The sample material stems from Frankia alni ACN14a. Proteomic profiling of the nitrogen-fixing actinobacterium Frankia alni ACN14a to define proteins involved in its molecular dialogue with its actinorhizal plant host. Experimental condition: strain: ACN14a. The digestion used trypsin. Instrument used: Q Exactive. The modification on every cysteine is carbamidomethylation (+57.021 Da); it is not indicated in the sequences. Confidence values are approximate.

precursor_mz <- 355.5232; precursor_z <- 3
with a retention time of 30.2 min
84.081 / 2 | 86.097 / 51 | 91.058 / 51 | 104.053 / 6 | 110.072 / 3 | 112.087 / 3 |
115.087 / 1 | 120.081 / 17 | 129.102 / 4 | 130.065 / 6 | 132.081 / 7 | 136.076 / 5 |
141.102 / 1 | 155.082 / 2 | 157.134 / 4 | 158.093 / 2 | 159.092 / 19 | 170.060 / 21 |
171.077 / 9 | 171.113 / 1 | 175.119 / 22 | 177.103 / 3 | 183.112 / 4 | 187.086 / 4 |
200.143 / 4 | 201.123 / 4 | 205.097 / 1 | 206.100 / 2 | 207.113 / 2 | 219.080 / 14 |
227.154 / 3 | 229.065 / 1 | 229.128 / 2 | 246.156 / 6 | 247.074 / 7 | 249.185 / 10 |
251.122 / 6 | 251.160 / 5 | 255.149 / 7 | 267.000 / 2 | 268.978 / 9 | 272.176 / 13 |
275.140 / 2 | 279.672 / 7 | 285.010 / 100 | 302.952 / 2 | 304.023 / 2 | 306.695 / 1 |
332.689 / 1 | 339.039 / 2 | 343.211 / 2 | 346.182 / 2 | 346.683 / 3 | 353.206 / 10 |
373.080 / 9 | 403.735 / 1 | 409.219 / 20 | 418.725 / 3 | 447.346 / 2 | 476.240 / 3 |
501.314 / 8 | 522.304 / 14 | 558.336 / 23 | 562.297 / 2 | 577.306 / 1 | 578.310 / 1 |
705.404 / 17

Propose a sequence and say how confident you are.
1. LDMFGPTKR	near certain, 99%

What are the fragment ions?
175.119	y1
501.314	y4
251.160	y4^2
558.336	y5
279.672	y5^2
705.404	y6
353.206	y6^2
418.725	y7^2
476.240	y8^2
158.093	y1-NH3
201.123	a2
84.081	imm K-NH3
86.097	imm L/I
104.053	imm M
112.087	imm R-NH3
120.081	imm F